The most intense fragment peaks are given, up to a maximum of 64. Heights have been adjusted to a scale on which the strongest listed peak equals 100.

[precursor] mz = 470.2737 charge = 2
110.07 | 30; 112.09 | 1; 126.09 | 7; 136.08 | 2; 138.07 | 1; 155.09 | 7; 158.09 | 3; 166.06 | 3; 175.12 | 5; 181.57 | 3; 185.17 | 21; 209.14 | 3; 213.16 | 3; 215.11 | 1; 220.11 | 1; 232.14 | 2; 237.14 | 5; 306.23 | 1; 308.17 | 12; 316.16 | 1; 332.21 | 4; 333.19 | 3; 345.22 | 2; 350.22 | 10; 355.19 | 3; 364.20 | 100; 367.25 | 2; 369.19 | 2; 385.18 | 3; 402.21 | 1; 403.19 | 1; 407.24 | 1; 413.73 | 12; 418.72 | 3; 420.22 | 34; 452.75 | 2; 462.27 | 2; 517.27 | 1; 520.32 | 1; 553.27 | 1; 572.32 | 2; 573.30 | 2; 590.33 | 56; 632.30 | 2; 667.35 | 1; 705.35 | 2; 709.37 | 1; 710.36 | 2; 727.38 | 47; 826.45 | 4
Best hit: LVHK[+42.0106]STGR (99%)
Molecular formula: C40H70N14O12
Cleavages seen: 7 of 7
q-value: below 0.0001
Source protein: Dolichyl-phosphate-mannose--protein mannosyltransferase 2 (PMT2, P31382)
Observed mass: 938.533 Da
Peak assignments:
- 110.07: imm H
- 112.09: imm R-NH3
- 126.09: imm K(ac)-NH3
- 158.09: y1-NH3
- 175.12: y1
- 185.17: a2
- 209.14: int(VH-CO)
- 213.16: b2
- 215.11: y2-NH3
- 232.14: y2
- 237.14: int(VH)
- 308.17: int(HK[+42.0106])
- 316.16: y3-NH3
- 332.21: b3-H2O
- 333.19: y3
- 350.22: b3
- 355.19: y6-H2O^2+
- 364.20: y6^2+
- 402.21: y4-H2O
- 403.19: y4-NH3
- 407.24: int(VHK[+42.0106])
- 413.73: y7^2+
- 420.22: y4
- 520.32: b4
- 572.32: y5-H2O
- 573.30: y5-NH3
- 590.33: y5
- 709.37: y6-H2O
- 710.36: y6-NH3
- 727.38: y6
- 826.45: y7

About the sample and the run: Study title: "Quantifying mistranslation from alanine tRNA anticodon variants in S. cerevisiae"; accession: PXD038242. Organism of origin: Saccharomyces cerevisiae. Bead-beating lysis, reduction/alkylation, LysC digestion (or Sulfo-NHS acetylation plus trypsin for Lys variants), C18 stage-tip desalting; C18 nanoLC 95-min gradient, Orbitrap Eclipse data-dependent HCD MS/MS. Digest: trypsin. Spectra from Orbitrap Eclipse, fragmentation method HCD.